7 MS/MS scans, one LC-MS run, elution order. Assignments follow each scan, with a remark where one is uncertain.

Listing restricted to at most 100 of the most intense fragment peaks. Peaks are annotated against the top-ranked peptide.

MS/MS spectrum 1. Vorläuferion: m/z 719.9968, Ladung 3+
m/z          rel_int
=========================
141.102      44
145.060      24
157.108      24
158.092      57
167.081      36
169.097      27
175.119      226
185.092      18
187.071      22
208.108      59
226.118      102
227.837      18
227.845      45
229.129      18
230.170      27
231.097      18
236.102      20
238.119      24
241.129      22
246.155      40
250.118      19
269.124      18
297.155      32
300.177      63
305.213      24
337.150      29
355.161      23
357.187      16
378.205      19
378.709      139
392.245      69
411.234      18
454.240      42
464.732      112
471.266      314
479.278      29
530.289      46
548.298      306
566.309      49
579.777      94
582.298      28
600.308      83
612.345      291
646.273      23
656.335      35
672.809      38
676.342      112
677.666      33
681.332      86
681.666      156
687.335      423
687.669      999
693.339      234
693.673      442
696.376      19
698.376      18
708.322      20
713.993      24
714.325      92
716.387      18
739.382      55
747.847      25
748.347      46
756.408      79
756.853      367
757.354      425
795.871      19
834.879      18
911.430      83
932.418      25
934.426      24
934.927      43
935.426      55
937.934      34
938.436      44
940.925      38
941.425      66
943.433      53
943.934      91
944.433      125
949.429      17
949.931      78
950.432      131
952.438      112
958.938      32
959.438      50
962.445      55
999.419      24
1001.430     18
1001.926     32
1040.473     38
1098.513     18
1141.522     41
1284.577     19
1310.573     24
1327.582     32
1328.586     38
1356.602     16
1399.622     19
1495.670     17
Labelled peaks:
mz,ion
175.12,y1 +R
246.16,y2 +A
471.27,y4 +PQ
600.31,y5 +E
756.41,y6 +R
378.71,y6^2+
464.73,y8^2+ +GD
579.78,y10^2+ +TE
672.81,y12^2+ +GE
708.32,y13^2+ +A
756.85,y14^2+ +P
392.25,b1 +[TMTpro]-S
479.28,b2 +S
646.27,b3 +S[Phospho]
157.11,y1-H2O
158.09,y1-NH3
229.13,y2-NH3
357.19,y3-NH3
454.24,y4-NH3
582.30,y5-H2O
739.38,y6-NH3
911.43,y8-NH3
1040.47,y9-NH3
1141.52,y10-NH3
1327.58,y12-NH3
1495.67,y14-NH3
747.85,y14-H2O^2+
748.35,y14-NH3^2+
834.88,y16-H3PO4^2+
548.30,b3-H3PO4
716.39,b5-H3PO4
687.34,parent-H3PO4^3+
713.99,parent-H2O^3+
714.33,parent-NH3^3+
226.12,internal PAG
297.16,internal PQA
337.15,internal EPQ-H2O
355.16,internal EPQ
305.21,whole tag
687.67,parent-H3PO4^3+ isotope
757.35,y14^2+ isotope
1328.59,y12-NH3 isotope
Peptide call: [TMTpro]-SSS[Phospho]PAGETEGDREPQAR, probability 99%

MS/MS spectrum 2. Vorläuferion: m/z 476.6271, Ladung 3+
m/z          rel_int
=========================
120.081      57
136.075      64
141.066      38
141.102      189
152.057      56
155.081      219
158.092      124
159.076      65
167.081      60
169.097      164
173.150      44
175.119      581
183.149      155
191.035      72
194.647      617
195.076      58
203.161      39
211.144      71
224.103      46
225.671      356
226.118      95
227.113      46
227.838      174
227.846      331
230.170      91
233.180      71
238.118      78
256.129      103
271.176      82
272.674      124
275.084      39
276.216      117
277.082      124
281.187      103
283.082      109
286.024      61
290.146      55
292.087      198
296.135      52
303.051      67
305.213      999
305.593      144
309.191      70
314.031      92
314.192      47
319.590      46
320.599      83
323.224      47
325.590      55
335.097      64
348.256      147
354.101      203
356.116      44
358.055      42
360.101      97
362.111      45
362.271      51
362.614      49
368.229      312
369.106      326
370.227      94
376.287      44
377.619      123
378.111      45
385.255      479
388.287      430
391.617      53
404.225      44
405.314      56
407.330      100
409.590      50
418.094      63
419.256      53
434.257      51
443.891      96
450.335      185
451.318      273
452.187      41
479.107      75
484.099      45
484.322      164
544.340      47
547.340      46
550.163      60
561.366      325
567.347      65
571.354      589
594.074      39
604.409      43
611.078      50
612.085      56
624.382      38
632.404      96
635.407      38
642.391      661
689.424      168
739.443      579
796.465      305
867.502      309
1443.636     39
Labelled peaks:
mz,ion
175.12,y1 +R
385.26,y3 +PL
484.32,y4 +V
571.35,y5 +S
642.39,y6 +A
739.44,y7 +P
370.23,y7^2+
796.47,y8 +G
867.50,y9 +A
434.26,y9^2+
561.37,b2 +K[TMTpro]Q
281.19,b2^2+
632.40,b3 +A
689.42,b4 +G
158.09,y1-NH3
271.18,y2-NH3
368.23,y3-NH3
624.38,y6-H2O
544.34,b2-NH3
272.67,b2-NH3^2+
405.31,a1
604.41,a3
226.12,internal AGP
238.12,internal PAS-H2O
256.13,internal PAS
305.21,whole tag
Peptide call: K[TMTpro]QAGPASVPLR, probability 50% / [TMTpro]-KQAGPASVPLR, probability 45%

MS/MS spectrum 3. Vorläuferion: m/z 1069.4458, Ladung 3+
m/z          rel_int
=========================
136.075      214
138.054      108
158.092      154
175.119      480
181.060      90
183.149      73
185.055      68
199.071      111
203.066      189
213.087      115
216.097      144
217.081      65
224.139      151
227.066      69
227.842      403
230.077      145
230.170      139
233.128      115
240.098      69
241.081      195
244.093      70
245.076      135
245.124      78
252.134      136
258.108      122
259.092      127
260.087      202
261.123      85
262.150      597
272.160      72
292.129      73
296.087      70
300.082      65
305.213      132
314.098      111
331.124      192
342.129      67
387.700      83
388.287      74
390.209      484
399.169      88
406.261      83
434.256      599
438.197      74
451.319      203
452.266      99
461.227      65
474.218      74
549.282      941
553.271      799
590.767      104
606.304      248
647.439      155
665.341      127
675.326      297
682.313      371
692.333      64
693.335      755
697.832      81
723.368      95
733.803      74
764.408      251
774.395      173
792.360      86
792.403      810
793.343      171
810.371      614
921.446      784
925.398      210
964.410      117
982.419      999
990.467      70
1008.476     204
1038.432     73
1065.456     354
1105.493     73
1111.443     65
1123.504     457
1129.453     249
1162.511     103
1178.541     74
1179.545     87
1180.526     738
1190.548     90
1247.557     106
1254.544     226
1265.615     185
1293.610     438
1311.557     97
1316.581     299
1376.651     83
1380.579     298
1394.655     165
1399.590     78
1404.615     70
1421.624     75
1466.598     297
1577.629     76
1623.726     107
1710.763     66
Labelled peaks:
mz,ion
175.12,y1 +R
262.15,y2 +S
390.21,y3 +Q
553.27,y4 +Y
682.31,y5 +E
810.37,y6 +Q
925.40,y7 +D
982.42,y8 +G
1129.45,y9 +M[Oxidation]
434.26,b1 +[TMTpro]-E
549.28,b2 +N[Deamidated]
606.30,b3 +G
693.34,b4 +S
792.40,b5 +V
921.45,b6 +E
1008.48,b7 +S
1123.50,b8 +D
1180.53,b9 +G
1293.61,b10 +L
158.09,y1-NH3
245.12,y2-NH3
792.36,y6-H2O
793.34,y6-NH3
964.41,y8-H2O
1065.46,y9-CH4SO
1111.44,y9-H2O
1178.54,y10-CH4SO
1311.56,y11-H2O
675.33,b4-H2O
774.40,b5-H2O
990.47,b7-H2O
1105.49,b8-H2O
1162.51,b9-H2O
1376.65,b11-H3PO4
406.26,a1
665.34,a4
764.41,a5
1265.62,a10
185.06,internal SD-H2O
199.07,internal ES-H2O
203.07,internal SD
216.10,internal QS
217.08,internal ES
230.08,internal ND
240.10,internal QE-H2O
244.09,internal DQ
258.11,internal QE
260.09,internal N[Deamidated]GS
292.13,internal YQ
136.08,imm(Y)
305.21,whole tag
1179.55,y10-CH4SO isotope
Peptide call: [TMTpro]-EN[Deamidated]GSVESDGLT[Phospho]NDSSSLM[Oxidation]GDQEYQSR, probability 90%

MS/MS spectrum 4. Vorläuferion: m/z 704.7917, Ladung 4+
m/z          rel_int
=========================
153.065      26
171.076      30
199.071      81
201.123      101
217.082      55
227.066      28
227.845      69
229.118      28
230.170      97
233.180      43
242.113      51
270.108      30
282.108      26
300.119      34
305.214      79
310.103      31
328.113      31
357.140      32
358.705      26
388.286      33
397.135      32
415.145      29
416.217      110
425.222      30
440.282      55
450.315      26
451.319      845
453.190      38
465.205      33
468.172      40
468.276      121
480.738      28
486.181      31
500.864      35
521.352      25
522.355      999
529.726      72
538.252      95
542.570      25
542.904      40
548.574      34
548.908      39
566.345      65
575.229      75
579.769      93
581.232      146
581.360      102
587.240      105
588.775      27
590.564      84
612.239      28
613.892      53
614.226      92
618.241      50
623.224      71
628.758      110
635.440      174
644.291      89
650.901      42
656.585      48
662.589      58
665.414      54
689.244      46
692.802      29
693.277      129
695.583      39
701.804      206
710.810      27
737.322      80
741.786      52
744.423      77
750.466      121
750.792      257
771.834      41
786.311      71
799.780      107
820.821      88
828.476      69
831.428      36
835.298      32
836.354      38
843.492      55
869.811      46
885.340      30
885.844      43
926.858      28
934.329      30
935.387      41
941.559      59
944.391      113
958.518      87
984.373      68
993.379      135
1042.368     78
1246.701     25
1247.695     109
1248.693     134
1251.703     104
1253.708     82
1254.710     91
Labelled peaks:
mz,ion
451.32,y1 +K[TMTpro]
522.36,y2 +A
635.44,y3 +L
750.47,y4 +D
465.21,b5^2+
529.73,b6^2+ +E
587.24,b7^2+ +D
799.78,b10^2+ +T[Phospho]ED
835.30,b11^2+ +A
993.38,y14-NH3^2+
358.71,b4-H3PO4^2+
831.43,b5-H3PO4
416.22,b5-H3PO4^2+
480.74,b6-H3PO4^2+
538.25,b7-H3PO4^2+
628.76,b8-H3PO4^2+
693.28,b9-H3PO4^2+
750.79,b10-H3PO4^2+
786.31,b11-H3PO4^2+
869.81,b12-H3PO4^2+
934.33,b13-H3PO4^2+
1042.37,b15-H3PO4^2+
199.07,internal TD-H2O
201.12,internal DL-CO
217.08,internal TD
229.12,internal DL
305.21,whole tag
Peptide call: [TMTpro]-GRES[Phospho]DEDT[Phospho]EDAS[Phospho]ETDLAK[TMTpro], probability 90%

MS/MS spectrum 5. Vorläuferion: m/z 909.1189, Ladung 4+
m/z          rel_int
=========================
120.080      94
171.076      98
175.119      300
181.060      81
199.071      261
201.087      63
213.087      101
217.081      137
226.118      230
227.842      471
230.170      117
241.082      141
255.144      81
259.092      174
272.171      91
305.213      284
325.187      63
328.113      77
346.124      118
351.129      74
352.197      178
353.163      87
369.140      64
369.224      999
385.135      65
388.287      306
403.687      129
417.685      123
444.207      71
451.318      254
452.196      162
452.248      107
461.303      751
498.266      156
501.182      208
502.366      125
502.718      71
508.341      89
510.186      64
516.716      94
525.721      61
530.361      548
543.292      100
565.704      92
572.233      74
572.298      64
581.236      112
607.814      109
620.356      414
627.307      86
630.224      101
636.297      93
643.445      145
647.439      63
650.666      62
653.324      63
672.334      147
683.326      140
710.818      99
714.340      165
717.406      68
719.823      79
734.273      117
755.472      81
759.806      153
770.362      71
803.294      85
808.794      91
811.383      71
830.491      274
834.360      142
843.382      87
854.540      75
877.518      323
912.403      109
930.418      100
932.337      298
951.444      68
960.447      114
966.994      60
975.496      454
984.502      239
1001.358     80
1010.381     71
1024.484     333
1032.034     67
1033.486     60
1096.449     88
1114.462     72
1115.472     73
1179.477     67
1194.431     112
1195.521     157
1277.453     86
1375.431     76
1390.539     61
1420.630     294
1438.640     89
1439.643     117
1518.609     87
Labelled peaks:
mz,ion
175.12,y1 +R
272.17,y2 +P
369.22,y3 +P
498.27,y4 +E
627.31,y5 +E
714.34,y6 +S
843.38,y7 +E
1010.38,y8 +S[Phospho]
808.79,y13^2+
452.25,b1 +[TMTpro]-M[Oxidation]
734.27,b3 +S[Phospho]D
1375.43,b8
255.14,y2-NH3
352.20,y3-NH3
912.40,y8-H3PO4
1194.43,y10-H3PO4
1518.61,y13-H3PO4
759.81,y13-H3PO4^2+
1024.48,y15-H3PO4^2+
636.30,b3-H3PO4
803.29,b4-H3PO4
932.34,b5-H3PO4
1277.45,b8-H3PO4
1390.54,b9-H3PO4
960.45,b11-H3PO4^2+
325.19,internal PQV
328.11,internal ESE-H2O
346.12,internal ESE
643.45,internal LPK[TMTpro]
755.47,internal PK[TMTpro]PQ
854.54,internal PK[TMTpro]PQV
305.21,whole tag
Peptide call: [TMTpro]-M[Oxidation]S[Phospho]DS[Phospho]ESEELPK[TMTpro]PQVS[Phospho]DS[Phospho]ESEEPPR, probability 90% / [TMTpro]-M[Oxidation]S[Phospho]DSES[Phospho]EELPK[TMTpro]PQVS[Phospho]DS[Phospho]ESEEPPR, probability 5%

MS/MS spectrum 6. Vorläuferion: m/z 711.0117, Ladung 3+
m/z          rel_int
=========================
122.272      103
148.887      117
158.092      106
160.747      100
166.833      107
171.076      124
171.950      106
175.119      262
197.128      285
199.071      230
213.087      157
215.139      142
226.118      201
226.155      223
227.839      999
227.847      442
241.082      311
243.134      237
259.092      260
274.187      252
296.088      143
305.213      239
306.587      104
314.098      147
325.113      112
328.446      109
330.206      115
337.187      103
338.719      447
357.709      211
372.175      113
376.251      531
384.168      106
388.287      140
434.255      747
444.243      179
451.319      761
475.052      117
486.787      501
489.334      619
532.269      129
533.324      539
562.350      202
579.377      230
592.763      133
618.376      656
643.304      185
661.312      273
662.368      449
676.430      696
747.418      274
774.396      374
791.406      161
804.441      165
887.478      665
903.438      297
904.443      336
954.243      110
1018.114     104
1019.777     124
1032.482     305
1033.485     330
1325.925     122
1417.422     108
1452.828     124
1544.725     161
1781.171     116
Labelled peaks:
mz,ion
175.12,y1 +R
274.19,y2 +V
532.27,y4 +EE
661.31,y5 +E
774.40,y6 +I
903.44,y7 +E
1032.48,y8 +E
376.25,b1 +[TMTpro]-A
489.33,b2 +I
618.38,b3 +E
747.42,b4 +E
804.44,b5 +G
158.09,y1-NH3
643.30,y5-H2O
887.48,b6-H3PO4
372.18,internal IEE
305.21,whole tag
904.44,y7 isotope
1033.49,y8 isotope
Peptide call: [TMTpro]-AIEEGT[Phospho]LEEIEEEVR at M+1, probability 99%

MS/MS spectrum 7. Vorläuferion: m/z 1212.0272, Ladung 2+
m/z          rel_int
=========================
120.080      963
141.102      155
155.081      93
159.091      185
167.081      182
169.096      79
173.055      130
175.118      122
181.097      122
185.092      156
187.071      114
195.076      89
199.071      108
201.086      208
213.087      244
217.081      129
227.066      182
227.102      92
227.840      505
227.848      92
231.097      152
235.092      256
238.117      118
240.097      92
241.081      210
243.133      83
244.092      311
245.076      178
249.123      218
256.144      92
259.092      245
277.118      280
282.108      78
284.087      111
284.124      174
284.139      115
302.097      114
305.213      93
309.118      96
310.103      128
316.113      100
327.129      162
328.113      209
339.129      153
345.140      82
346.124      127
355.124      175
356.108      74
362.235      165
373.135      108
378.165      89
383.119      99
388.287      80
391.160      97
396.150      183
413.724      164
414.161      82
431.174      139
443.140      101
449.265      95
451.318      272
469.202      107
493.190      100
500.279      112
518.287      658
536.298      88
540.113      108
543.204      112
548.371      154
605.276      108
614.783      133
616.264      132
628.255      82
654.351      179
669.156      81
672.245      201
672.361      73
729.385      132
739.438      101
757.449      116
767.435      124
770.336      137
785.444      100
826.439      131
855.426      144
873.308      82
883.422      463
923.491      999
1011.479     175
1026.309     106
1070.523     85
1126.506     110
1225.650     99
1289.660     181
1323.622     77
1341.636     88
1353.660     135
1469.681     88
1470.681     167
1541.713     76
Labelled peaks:
mz,ion
235.09,y2 +TD
362.24,b1 +[TMTpro]-G
449.27,b2 +S
616.26,b3 +S[Phospho]
770.34,b5 +PG
883.42,b6 +I
1011.48,b7 +Q
1126.51,b8 +D
1469.68,b11 +TLE
217.08,y2-H2O
346.12,y3-H2O
493.19,y4-H2O
518.29,b3-H3PO4
672.36,b5-H3PO4
785.44,b6-H3PO4
1323.62,b10-NH3
855.43,a6
244.09,internal DGA
284.09,internal EDG-H2O
302.10,internal EDG
316.11,internal AED
327.13,internal QDT-H2O
345.14,internal QDT
373.14,internal AEDG
378.17,internal FET
391.16,internal DGAF
120.08,imm(F)
305.21,whole tag
Peptide call: [TMTpro]-GSS[Phospho]PGIQDTLEAEDGAFETD, probability 90%

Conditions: Sampled organism(s): Homo sapiens. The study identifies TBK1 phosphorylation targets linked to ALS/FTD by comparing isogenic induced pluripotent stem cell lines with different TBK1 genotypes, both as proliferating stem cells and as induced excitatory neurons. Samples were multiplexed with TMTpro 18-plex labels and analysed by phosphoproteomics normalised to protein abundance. Recorded for this sample: method: TMTpro 18-plex, Orbitrap HCD MS2. Enzyme: trypsin. Fragmented by HCD.